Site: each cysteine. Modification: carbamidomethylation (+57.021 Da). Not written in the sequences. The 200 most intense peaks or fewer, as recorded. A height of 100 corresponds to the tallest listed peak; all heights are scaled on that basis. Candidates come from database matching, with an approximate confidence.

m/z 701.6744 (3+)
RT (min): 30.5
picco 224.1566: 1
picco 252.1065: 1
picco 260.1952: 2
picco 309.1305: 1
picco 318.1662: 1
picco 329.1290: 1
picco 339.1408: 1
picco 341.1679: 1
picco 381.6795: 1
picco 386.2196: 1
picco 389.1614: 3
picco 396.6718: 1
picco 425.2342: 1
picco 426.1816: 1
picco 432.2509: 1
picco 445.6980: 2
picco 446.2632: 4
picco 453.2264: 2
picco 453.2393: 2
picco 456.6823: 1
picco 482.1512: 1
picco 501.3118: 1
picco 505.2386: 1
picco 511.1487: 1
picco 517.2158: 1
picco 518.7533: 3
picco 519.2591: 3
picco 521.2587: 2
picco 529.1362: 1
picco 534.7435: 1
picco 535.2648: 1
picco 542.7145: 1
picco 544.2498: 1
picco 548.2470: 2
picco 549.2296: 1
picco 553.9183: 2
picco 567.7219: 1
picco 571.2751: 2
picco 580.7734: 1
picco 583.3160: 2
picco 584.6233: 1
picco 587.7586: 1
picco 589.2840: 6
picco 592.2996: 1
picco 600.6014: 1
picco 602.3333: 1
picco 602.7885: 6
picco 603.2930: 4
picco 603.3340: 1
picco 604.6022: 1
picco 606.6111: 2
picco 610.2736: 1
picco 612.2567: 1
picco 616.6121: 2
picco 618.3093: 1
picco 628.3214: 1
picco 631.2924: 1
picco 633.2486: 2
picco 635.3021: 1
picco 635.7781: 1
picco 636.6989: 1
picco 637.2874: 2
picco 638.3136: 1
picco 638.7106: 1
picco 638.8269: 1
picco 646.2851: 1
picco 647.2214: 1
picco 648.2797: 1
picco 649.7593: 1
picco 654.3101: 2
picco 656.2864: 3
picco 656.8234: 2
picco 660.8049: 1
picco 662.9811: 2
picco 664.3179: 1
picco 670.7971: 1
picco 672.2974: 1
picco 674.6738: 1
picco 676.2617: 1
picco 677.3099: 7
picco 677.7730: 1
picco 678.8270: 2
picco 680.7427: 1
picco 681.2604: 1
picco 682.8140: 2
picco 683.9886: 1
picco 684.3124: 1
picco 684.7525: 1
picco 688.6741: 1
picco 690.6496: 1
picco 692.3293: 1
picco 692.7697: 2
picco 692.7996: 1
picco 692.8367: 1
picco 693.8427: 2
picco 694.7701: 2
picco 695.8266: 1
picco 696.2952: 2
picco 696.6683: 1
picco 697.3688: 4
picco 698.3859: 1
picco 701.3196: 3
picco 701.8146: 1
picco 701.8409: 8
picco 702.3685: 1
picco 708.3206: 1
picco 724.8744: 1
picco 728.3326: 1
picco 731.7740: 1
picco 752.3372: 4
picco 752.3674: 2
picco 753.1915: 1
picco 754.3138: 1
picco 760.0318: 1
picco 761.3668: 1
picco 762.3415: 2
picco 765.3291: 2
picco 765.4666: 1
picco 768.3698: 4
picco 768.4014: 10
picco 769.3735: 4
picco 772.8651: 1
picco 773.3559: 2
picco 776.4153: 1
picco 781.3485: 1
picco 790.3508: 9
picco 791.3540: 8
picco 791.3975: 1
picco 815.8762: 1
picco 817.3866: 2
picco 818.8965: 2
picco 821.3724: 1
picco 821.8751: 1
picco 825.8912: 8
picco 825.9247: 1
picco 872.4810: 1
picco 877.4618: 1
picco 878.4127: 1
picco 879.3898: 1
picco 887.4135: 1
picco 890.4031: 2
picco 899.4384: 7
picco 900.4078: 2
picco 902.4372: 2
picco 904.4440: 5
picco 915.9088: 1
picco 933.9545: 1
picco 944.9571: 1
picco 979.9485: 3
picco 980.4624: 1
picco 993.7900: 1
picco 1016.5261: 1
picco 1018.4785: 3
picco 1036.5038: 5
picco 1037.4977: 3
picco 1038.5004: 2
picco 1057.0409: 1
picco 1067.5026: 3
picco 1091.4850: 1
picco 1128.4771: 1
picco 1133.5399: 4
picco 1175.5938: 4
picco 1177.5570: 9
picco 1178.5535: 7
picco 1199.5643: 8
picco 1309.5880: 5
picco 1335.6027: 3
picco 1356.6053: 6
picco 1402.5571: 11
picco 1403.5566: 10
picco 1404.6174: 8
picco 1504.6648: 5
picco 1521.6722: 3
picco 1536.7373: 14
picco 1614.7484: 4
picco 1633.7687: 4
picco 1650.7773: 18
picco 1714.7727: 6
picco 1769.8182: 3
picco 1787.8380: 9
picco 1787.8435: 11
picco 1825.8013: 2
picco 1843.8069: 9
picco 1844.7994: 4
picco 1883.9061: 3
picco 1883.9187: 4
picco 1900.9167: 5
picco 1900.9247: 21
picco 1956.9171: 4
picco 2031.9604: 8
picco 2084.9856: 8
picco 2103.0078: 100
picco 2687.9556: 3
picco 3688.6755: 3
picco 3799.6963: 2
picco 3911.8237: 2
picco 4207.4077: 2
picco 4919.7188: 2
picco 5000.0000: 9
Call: AMLHNSHLYHMANHGELK [0.99]
Modifications: none
Molecular formula: C91H139N29O25S2
Mass error: +3.6 ppm
Matched intensity: 47%
Bonds covered: 17 of 17
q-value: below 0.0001
Neutral mass: 2102.001 Da
Order not fixed by the main ion series: none
Peak annotations: 260.1952: y2, 446.2632: y4, 583.3160: y5, 697.3688: y6, 768.4014: y7, 899.4384: y8, 1036.5038: y9, 518.7533: y9++, 1199.5643: y10, 656.8234: y11++, 1536.7373: y13, 1650.7773: y14, 825.8912: y14++, 1787.8380: y15, 1900.9247: y16, 2031.9604: y17, 453.2264: b4, 654.3101: b6, 904.4440: b8, 1067.5026: b9, 602.7885: b10++, 1335.6027: b11, 1714.7727: b15, 1843.8069: b16, 1956.9171: b17, 1018.4785: y9-H2O, 1633.7687: y14-NH3, 817.3866: y14-NH3++, 1769.8182: y15-H2O, 1883.9061: y16-NH3, 773.3559: b7-H2O, 887.4135: b8-NH3, 752.3372: b13-NH3++, 1825.8013: b16-H2O, 425.2342: a4, 2103.0078: prec, 309.1305: NHG internal, 339.1408: HNS internal, 519.2591: y9++ iso1, 603.2930: b10++ iso1, 1844.7994: b16 iso1

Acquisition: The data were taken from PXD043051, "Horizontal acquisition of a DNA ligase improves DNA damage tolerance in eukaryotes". In terms of species, the sample is from Adineta vaga. Sample conditions: material: whole animal soluble protein extract. Digestion protease: trypsin. These spectra were measured on timsTOF Pro.